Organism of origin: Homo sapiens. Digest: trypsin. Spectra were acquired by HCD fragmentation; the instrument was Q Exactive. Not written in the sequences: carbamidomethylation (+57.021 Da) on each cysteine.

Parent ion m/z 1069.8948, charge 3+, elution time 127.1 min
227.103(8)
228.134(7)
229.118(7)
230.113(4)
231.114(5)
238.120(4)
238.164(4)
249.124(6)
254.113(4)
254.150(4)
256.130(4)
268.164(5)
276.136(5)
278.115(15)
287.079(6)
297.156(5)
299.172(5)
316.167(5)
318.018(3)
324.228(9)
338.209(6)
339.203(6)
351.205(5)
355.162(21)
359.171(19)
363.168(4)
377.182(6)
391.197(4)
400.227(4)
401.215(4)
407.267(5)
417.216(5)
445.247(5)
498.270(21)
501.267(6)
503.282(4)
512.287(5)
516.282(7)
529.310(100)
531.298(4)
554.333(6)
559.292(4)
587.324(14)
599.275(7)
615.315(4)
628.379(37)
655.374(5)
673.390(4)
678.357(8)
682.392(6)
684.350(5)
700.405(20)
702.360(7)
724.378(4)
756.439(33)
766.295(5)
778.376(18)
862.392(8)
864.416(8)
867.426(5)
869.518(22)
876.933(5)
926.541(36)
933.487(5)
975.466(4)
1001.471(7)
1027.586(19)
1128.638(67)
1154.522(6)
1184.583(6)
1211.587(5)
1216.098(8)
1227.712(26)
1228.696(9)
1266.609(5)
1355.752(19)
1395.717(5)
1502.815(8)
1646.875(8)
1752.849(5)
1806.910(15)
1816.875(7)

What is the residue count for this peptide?
29 residues in total.

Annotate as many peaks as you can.
529.310 [y5], 628.379 [y6], 756.439 [y7], 869.518 [y8], 926.541 [y9], 1027.586 [y10], 1128.638 [y11], 1227.712 [y12], 1355.752 [y13], 1502.815 [y14], 1646.875 [y16], 1806.910 [y17], 249.124 [b2], 377.182 [b3], 587.324 [b5], 700.405 [b6], 512.287 [y5-NH3], 231.114 [b2-H2O], 359.171 [b3-H2O], 682.392 [b6-H2O], 228.134 [internal QV], 230.113 [internal TQ], 238.120 [internal PSA-H2O], 256.130 [internal PSA], 276.136 [internal FQ], 299.172 [internal GLQ], 316.167 [internal PAF], 324.228 [internal PLL], 339.203 [internal QPL], 363.168 [internal SFQ], 417.216 [internal PAFT], 516.282 [internal PAFTV], 702.360 [internal PAFTVW]

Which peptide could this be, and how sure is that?
FTQPLLPAFTVWCGSFQVTTGLQVPSAVR
Posterior probability: 0.99